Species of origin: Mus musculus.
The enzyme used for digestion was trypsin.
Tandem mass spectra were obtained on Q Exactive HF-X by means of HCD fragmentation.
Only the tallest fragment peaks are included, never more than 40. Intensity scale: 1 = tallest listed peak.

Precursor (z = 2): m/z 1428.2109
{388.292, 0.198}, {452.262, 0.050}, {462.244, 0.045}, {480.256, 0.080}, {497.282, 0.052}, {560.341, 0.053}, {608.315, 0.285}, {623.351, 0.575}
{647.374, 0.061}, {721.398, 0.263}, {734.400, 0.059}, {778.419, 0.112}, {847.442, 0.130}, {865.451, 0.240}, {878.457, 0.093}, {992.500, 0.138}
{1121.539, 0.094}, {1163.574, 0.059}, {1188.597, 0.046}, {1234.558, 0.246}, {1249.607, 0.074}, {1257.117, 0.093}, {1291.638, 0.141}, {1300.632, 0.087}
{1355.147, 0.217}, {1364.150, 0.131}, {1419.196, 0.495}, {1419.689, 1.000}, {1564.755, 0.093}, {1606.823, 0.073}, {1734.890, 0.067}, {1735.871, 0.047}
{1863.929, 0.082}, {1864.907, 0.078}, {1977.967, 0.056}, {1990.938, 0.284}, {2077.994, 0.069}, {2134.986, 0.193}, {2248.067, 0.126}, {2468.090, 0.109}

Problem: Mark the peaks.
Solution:
388.292  y3+
560.341  y5+
647.374  y6+
734.400  y7+
878.457  y9+
992.500  y10+
1121.539  y11+
1249.607  y12+
1564.755  y15+
1990.938  y19+
2077.994  y20+
2134.986  y21+
2248.067  y22+
1188.597  y23++
1257.117  y24++
1300.632  y25++
480.256  b5+
608.315  b6+
721.398  b7+
778.419  b8+
865.451  b9+
1163.574  b12+
1606.823  b16+
1734.890  b17+
1863.929  b18+
1977.967  b19+
2468.090  b25+
1234.558  b25++
1355.147  b27++
1291.638  y25-H2O++
462.244  b5-H2O+
847.442  b9-H2O+
452.262  a5+
1419.196  p-H2O++
1419.689  p-NH3++

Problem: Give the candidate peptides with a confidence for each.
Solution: AALSHQLGSPSNKDSLQENGSSSGDLKK
Reliability: confident, 99%